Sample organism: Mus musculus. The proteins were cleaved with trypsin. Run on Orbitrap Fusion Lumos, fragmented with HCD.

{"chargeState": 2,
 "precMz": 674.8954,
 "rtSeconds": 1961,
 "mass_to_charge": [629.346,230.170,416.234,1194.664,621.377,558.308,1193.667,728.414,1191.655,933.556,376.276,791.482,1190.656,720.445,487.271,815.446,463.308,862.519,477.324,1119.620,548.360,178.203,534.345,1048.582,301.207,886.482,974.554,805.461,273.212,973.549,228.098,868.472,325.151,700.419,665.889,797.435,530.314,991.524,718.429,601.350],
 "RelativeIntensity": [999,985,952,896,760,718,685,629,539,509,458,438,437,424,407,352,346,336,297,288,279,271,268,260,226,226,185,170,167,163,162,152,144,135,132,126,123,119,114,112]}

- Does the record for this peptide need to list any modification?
  Yes, record a TMT 6/10/11-plex tag on the N-terminus and a TMT 6/10/11-plex tag on K10.

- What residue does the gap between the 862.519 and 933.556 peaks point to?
  The two peaks differ by 71.037; this matches alanine (A), residue mass 71.037.

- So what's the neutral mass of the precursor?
  1347.776 Da, calculated as (m/z − 1.00728) × 2.

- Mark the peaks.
  y1 +K(tmt) = 376.276; y2 +S = 463.308; y3 +A = 534.345; y4 +S = 621.377; y5 +V = 720.445; y6 +A = 791.482; y7 +A = 862.519; y8 +A = 933.556; y9 +D = 1048.582; b1 +(tmt)-A = 301.207; b2 +D = 416.234; b3 +A = 487.271; b4 +A = 558.308; b5 +A = 629.346; b6 +V = 728.414; b7 +S = 815.446; b8 +A = 886.482; b7-H2O = 797.435; b8-H2O = 868.472; a1 = 273.212; a4 = 530.314; a5 = 601.350; a6 = 700.419; precursor-H2O^2 = 665.889; intact tag = 230.170

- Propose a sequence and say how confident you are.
  (tmt)-ADAAAVSASK(tmt) [almost certain]

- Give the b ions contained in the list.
  b1, b2, b3, b4, b5, b6, b7 and b8.

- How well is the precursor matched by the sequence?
  A theoretical m/z of 674.8955 puts the error at -0.1 ppm.